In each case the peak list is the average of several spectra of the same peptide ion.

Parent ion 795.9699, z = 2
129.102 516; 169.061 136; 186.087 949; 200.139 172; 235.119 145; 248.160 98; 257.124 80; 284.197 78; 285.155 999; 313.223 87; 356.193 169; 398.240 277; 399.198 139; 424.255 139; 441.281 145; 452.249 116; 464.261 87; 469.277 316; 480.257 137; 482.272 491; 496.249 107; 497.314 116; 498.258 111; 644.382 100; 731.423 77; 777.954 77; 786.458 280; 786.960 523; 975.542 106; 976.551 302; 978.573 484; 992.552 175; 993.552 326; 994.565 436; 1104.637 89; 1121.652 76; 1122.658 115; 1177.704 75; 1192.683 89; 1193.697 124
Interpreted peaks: y2 at 248.160, y4 at 482.272, y9 at 994.565, y10 at 1122.658, y11 at 1193.697, b2 at 186.087, b3 at 285.155, b4 at 398.240, b5 at 469.277, y1-H2O at 129.102, y4-H2O at 464.261, y9-H2O at 976.551, b2-NH3 at 169.061, b5-NH3 at 452.249, a5 at 441.281, parent-H2O^2 at 786.960, internal AK at 200.139, internal PH at 235.119, internal VLA at 284.197, internal LAK at 313.223
Proposed sequence: GQVLAKPGTI[Oxidation]KPHTK [0.99]
PTMs: oxidation on I10
Share of listed intensity explained: 67%
Residues the ladder does not order: G1-Q2, P7-K11, P12-H13, T14-K15

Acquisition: The specimen is from Escherichia coli. Fragmentation technique: HCD.